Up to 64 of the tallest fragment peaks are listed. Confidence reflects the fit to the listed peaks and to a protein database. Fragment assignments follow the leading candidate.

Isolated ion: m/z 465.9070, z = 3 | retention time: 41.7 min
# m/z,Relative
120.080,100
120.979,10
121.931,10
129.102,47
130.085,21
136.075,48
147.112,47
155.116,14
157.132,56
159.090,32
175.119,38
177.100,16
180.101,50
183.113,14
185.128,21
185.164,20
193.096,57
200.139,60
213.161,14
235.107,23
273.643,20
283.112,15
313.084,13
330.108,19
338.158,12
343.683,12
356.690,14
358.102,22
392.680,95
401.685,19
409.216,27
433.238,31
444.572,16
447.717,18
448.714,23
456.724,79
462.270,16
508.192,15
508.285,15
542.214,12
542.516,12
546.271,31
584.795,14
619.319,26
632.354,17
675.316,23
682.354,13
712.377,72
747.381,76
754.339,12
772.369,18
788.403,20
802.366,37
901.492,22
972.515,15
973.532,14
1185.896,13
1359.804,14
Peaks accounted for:
| m/z | ion |
|---|---|
| 120.08 | imm. F |
| 136.08 | imm. Y |
| 175.12 | y1 |
| 273.64 | y4++ |
| 338.16 | y5++ |
| 409.22 | y3 |
| 444.57 | precursor-CH4SO+++ |
| 546.27 | y4 |
| 675.32 | y5 |
| 788.40 | y6 |
| 901.49 | y7 |
| 972.52 | y8 |
Call: IM(+15.99)YALLEHSFR [99%]
Modifications: oxidation on M2 | Formula: C64H98N16O17S | Monoisotopic mass: 1394.7017 Da | Precursor error: -1.8 ppm | Share of listed intensity explained: 23%

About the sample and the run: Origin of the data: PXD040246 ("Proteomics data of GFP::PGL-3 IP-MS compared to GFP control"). Material from Caenorhabditis elegans was analysed. Embryo extracts incubated with GFP-Trap beads, washed, boiled in SDS buffer, SDS-PAGE and in-gel digestion; nanoLC (C18, 73-min gradient) on Orbitrap Exploris 480 with FAIMS Pro (CV -45/-65), DDA, label-free quantification. Experimental condition: material: embryos; treatment: heat stress (26 °C); extract: GFP-Trap immunoprecipitation. Digest: trypsin. Recorded with HCD fragmentation (instrument: Orbitrap Exploris 480).